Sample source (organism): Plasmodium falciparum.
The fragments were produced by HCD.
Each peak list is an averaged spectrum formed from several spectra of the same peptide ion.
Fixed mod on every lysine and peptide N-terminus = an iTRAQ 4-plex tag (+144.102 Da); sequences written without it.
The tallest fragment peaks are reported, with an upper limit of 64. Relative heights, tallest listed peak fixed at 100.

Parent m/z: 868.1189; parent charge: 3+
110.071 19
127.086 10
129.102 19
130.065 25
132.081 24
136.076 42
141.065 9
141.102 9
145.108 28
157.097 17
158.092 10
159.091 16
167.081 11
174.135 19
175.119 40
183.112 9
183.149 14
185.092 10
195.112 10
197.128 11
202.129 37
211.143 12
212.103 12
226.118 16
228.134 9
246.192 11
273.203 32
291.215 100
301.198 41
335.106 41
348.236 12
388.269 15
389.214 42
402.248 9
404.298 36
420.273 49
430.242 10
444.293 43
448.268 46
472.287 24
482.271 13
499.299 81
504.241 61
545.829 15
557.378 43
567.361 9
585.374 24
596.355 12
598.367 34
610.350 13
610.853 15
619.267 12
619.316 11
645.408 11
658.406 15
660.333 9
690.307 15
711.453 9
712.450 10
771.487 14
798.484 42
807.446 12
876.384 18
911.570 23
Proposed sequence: GVFPLLYREPPEAIWADDVDR
Conf.: 99%
Monoisotopic mass: 2601.3349 Da; Explained intensity: 41%; Bond coverage: 14 of 20; Residues whose order the peaks leave open: P4-L5, Y7-R8, P10-A13, V19-D20
Labelled peaks:
504.241: y4
420.273: a3
448.268: b3
389.214: y3
136.076: Imm-Y
301.198: b2
175.119: y1
202.129: b1
273.203: a2
145.108: whole tag
174.135: a1
876.384: y7
159.091: Imm-W
690.307: y6
610.853: b9^2+i
658.406: b5
545.829: b8^2
771.487: b6
610.350: b9^2
619.267: y5
807.446: b13^2
158.092: y1-NH3
195.112: y3^2